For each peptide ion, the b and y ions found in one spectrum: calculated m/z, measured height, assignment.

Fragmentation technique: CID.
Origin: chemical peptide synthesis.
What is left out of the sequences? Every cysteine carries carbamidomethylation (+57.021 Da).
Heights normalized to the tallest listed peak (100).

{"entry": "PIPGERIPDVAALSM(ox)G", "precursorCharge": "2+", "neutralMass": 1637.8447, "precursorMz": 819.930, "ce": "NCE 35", "mzs": [714.8612, 763.4461, 1329.7526, 876.4131, 782.4136, 1145.5983, 1428.7151, 1074.5942, 1216.6685, 310.1067, 665.3799, 494.2609, 565.2650, 608.8379, 708.8959, 975.5258, 423.1908, 664.3334, 771.4033, 779.3604, 1416.7845, 650.3621], "intensities": [100, 9, 9, 8, 7, 7, 7, 5, 5, 4, 4, 3, 3, 3, 3, 3, 2, 2, 2, 2, 2, 1], "assignment": ["y14²⁺", "b7", "b13", "y9", "b15²⁺", "y11", "y14", "b10", "b12", "y3", "b13²⁺", "b5", "y6", "b12²⁺", "b14²⁺", "b9", "y4", "y7", "y15²⁺", "y8", "b14", "b6"]}

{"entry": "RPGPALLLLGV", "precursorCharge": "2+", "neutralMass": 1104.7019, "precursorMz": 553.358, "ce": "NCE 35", "mzs": [494.8188, 466.3080, 818.5247, 931.6088, 409.7660, 288.1918, 514.3599, 705.4406, 988.6302, 401.2758, 296.6819, 592.3566, 408.2354, 852.5553, 254.1611, 353.2239, 175.1077, 479.2725, 627.4440, 795.5339], "intensities": [100, 94, 29, 22, 20, 10, 10, 9, 9, 8, 7, 6, 5, 4, 3, 3, 2, 2, 2, 2], "assignment": ["b10²⁺", "b9²⁺", "b8", "b9", "b8²⁺", "y3", "y5", "b7", "b10", "y4", "b6²⁺", "b6", "b4", "y9", "b2", "b7²⁺", "y2", "b5", "y6", "y8"]}

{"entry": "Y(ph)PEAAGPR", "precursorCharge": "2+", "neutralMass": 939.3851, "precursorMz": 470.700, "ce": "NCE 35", "mzs": [341.0897, 329.1932, 400.2303, 600.3100, 349.1850, 612.2065, 541.1694, 272.1717, 669.2280, 697.3628, 175.1190, 200.6188, 766.2808], "intensities": [100, 73, 70, 56, 42, 39, 33, 14, 8, 6, 4, 3, 1], "assignment": ["b2", "y3", "y4", "y6", "y7²⁺", "b5", "b4", "y2", "b6", "y7", "y1", "y4²⁺", "b7"]}

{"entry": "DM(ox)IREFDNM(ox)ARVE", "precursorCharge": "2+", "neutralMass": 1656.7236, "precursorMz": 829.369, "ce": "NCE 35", "mzs": [735.3454, 771.8556, 923.3928, 755.8425, 706.3083, 698.3379, 808.3658, 661.2974, 997.4407, 1126.4834, 474.2671, 519.2215, 532.2548, 641.7959, 850.3723, 1037.4357, 1184.4711, 403.2299, 592.7392, 1255.5082], "intensities": [100, 90, 84, 25, 16, 8, 7, 5, 5, 4, 2, 2, 2, 2, 2, 2, 2, 1, 1, 1], "assignment": ["y6", "y12²⁺", "b7", "b12²⁺", "b11²⁺", "y11²⁺", "b6", "b5", "y8", "y9", "y4", "b8²⁺", "b4", "y10²⁺", "y7", "b8", "b9", "y3", "b9²⁺", "b10"]}

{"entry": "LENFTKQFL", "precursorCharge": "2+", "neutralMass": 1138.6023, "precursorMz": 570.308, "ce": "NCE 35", "mzs": [504.7611, 897.4828, 861.4465, 636.3715, 279.1703, 243.1339, 1008.5149, 535.3239, 504.2453, 783.4399, 733.3879, 605.2930, 357.1768, 407.2289, 513.7664, 431.2269, 449.2451, 1026.5255], "intensities": [100, 81, 76, 45, 41, 39, 37, 28, 26, 26, 19, 17, 15, 11, 10, 8, 8, 8], "assignment": ["b8²⁺", "y7", "b7", "y5", "y2", "b2", "b8", "y4", "b4", "y6", "b6", "b5", "b3", "y3", "y8²⁺", "b7²⁺", "y7²⁺", "y8"]}